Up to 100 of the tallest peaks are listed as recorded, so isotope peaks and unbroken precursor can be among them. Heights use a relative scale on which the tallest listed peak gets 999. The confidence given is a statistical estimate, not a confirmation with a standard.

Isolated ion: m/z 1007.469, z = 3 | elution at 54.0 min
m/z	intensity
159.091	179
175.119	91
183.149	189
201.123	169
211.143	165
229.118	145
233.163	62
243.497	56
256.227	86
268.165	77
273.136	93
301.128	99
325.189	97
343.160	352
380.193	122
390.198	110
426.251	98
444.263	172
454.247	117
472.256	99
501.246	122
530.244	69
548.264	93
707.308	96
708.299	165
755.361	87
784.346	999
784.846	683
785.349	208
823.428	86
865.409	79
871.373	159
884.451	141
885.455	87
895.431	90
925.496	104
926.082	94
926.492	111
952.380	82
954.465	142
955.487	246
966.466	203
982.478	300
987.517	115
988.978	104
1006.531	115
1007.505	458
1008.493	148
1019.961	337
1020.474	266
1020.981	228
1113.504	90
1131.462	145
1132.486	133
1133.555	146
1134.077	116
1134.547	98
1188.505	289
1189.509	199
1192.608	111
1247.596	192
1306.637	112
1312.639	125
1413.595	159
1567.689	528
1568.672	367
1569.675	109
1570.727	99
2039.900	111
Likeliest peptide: EVNWPLGWPIGGFPGPQGPYYC(cam)GTGADK
Est. probability: 50%
Runners-up: DINWPLGWPIGGFPGPQGPYYC(cam)GTGADK [40%]
Another sequence also explains some of the peaks.
Fragment ions under the best match: 390.198 [y4], 548.264 [y6 +GT], 708.299 [y7 +C(cam)], 871.373 [y8 +Y], 1131.462 [y10 +PY], 1188.505 [y11 +G], 1413.595 [y13 +PQ], 707.308 [y13^2], 1567.689 [y15 +PG], 784.346 [y15^2], 1019.961 [y20^2], 229.118 [b2 +EV], 343.160 [b3 +N], 982.478 [b8], 1192.608 [b10 +PI], 1306.637 [b12 +GG], 201.123 [a2], 183.149 [internal-PL-28], 211.143 [internal-PL], 268.165 [internal-PLG], 273.136 [internal-NW-28], 301.128 [internal-NW], 325.189 [internal-PIGG], 380.193 [internal-PGPQ], 454.247 [internal-WPLG], 472.256 [internal-PIGGF], 159.091 [W immonium], 784.846 [y15^2 M+1], 785.349 [y15^2 M+2], 1189.509 [y11 M+1]

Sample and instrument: Species: Nicotiana benthamiana. Sample details: material: leaf; treatment: biotin labelling; time: 2 h; extract: streptavidin enrichment of biotinylated proteins. Digested with trypsin. Instrument and fragmentation method: Q Exactive, HCD.